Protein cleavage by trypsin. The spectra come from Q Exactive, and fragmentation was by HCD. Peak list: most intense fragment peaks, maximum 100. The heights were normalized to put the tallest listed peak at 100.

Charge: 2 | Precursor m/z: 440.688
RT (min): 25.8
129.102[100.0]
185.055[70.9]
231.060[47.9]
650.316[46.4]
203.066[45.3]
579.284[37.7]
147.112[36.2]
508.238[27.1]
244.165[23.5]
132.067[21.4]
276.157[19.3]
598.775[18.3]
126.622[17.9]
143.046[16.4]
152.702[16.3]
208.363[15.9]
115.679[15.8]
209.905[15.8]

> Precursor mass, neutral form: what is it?
Mass (neutral) 879.361 Da, computed as (m/z − 1.00728) × 2.

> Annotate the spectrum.
129.102 (y1-H2O), 147.112 (y1), 203.066 (a2), 231.060 (b2), 276.157 (y2), 508.238 (y4), 579.284 (y5), 650.316 (y6)

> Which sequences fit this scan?
1. DDAATMEK	99%